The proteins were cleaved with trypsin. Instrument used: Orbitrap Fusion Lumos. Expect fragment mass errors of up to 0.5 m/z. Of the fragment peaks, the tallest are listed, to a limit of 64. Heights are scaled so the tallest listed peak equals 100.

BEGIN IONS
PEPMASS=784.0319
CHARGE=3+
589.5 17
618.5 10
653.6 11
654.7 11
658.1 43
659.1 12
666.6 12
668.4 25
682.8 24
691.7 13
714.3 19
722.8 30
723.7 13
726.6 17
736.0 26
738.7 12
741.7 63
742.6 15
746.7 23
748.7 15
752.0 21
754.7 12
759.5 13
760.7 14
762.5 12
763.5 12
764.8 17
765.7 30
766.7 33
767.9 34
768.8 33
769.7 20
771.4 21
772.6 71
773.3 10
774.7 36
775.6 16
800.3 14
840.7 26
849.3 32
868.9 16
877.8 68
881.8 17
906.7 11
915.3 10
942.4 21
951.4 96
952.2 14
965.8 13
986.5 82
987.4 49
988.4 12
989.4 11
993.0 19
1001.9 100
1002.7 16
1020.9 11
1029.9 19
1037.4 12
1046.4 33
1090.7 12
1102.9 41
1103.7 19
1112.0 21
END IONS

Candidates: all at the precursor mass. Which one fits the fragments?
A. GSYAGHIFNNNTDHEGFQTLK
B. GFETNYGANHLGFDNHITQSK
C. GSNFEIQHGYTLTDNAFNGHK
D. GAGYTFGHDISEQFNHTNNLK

Option D. b and y ions matched to peaks: 6 for A, 5 for B, 3 for C and 19 for D.

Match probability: 0.99
What each peak is: 589.5 -> y5 | 618.5 -> b12^2 | 666.6 -> y11^2 | 722.8 -> y12^2 or y18^3 | 741.7 -> y19^3 | 773.3 -> b8-18 | 849.3 -> y14^2 | 877.8 -> y15^2 | 951.4 -> y16^2 | 1001.9 -> y17^2 | 1046.4 -> b19^2 | 1102.9 -> b20^2